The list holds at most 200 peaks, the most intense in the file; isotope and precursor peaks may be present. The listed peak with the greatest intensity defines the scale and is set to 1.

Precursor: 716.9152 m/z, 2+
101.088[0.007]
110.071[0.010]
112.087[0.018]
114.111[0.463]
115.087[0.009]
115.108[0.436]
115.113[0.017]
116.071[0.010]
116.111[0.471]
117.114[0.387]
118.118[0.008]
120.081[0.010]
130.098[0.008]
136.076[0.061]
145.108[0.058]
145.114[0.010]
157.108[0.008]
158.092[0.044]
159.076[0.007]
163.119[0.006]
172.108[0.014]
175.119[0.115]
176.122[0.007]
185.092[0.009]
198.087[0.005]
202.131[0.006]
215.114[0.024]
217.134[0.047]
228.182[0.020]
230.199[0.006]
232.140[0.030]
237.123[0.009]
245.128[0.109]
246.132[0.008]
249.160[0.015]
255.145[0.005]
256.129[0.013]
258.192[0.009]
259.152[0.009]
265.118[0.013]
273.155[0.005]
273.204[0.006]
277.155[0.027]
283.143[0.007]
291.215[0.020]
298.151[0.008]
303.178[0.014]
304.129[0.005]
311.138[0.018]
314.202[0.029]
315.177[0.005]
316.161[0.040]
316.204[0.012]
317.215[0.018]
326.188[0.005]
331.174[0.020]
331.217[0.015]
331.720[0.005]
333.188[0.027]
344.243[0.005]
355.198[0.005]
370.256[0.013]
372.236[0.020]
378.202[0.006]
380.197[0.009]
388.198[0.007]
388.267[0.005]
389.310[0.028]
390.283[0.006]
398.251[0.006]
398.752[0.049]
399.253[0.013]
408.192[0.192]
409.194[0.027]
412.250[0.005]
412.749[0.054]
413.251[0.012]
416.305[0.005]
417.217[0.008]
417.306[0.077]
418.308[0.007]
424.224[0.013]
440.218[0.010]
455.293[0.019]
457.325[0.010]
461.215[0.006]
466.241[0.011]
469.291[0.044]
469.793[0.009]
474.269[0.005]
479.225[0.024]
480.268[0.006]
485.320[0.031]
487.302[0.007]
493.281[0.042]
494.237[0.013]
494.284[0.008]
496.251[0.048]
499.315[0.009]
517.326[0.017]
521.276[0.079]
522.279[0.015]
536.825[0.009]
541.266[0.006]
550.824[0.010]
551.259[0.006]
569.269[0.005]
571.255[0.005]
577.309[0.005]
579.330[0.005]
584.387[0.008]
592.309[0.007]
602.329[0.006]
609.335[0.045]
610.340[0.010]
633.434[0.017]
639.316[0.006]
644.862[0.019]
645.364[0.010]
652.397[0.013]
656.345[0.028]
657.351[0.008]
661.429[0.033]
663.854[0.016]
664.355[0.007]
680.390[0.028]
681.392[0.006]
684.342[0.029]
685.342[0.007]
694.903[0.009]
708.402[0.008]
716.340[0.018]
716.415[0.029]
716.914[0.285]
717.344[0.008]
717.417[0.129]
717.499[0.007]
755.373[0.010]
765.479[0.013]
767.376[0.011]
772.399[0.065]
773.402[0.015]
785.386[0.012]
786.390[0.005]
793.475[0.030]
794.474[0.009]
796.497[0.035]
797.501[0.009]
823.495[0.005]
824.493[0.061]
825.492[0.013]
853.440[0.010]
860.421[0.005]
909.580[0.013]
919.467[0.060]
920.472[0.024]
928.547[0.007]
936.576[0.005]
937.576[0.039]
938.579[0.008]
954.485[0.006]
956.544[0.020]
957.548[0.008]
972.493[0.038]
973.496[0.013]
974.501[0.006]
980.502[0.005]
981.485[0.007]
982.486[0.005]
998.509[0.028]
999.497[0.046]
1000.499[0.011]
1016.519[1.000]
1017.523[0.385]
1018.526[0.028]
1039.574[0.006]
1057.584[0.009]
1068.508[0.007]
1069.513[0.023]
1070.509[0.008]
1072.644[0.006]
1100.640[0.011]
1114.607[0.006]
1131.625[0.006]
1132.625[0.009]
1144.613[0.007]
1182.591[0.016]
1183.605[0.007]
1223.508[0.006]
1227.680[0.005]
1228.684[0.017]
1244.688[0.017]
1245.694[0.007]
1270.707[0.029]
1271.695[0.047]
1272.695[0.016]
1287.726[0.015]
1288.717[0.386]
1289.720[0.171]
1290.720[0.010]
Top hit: (+144.10)-K(+144.10)PFYLYTGR [secure]
Modified residues: an iTRAQ 4-plex tag on the N-terminus and an iTRAQ 4-plex tag on K1 | Molecular formula: C64[13C]6H105N15[15N]2O15 | Mass error: +2.8 ppm | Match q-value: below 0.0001 | From protein: Tryptophan--tRNA ligase, cytoplasmic (Wars1, P32921) | Order not fixed by the main ion series: none
Annotation: 175.12 (y1) | 232.14 (y2) | 333.19 (y3) | 496.25 (y4) | 609.34 (y5) | 772.40 (y6) | 919.47 (y7) | 1016.52 (y8) | 417.31 (b1) | 661.43 (b3) | 824.49 (b4) | 412.75 (b4++) | 937.58 (b5) | 469.29 (b5++) | 1100.64 (b6) | 550.82 (b6++) | 157.11 (y1-H2O) | 158.09 (y1-NH3) | 215.11 (y2-NH3) | 315.18 (y3-H2O) | 316.16 (y3-NH3) | 479.23 (y4-NH3) | 592.31 (y5-NH3) | 755.37 (y6-NH3) | 998.51 (y8-H2O) | 999.50 (y8-NH3) | 389.31 (a1) | 633.43 (a3) | 796.50 (a4) | 909.58 (a5) | 1072.64 (a6) | 708.40 (p-NH3++) | 716.91 (p++) | 159.08 (TG internal) | 217.13 (PF-CO internal) | 237.12 (YT-CO internal) | 245.13 (PF internal) | 249.16 (YL-CO internal) | 265.12 (YT internal) | 277.16 (YL internal) | 283.14 (FY-CO internal) | 311.14 (FY internal) | 378.20 (LYT internal) | 408.19 (PFY internal) | 424.22 (FYL internal) | 440.22 (YLY internal) | 521.28 (PFYL internal) | 541.27 (YLYT internal) | 684.34 (PFYLY internal) | 785.39 (PFYLYT internal) | 112.09 (R-NH3 immonium) | 120.08 (F immonium) | 136.08 (Y immonium) | 145.11 (tag ion) | 114.11 (reporter) | 115.11 (reporter) | 115.11 (reporter) | 116.11 (reporter) | 117.11 (reporter) | 118.12 (reporter M+1) | 176.12 (y1 M+1) | 246.13 (PF internal M+1) | 409.19 (PFY internal M+1) | 413.25 (b4++ M+1) | 418.31 (b1 M+1) | 469.79 (b5++ M+1) | 522.28 (PFYL internal M+1) | 610.34 (y5 M+1) | 685.34 (PFYLY internal M+1) | 717.42 (p++ M+1) | 773.40 (y6 M+1) | 786.39 (PFYLYT internal M+1) | 797.50 (a4 M+1) | 825.49 (b4 M+1) | 920.47 (y7 M+1) | 938.58 (b5 M+1) | 1000.50 (y8-NH3 M+1) | 1017.52 (y8 M+1) | 1018.53 (y8 M+2)

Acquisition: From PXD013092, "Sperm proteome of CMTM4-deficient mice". Source species: Mus musculus. Sample conditions: material: sperm; itraq mix: Cmtm4 knockout and wild type. The digesting enzyme was trypsin. Data acquired on Q Exactive.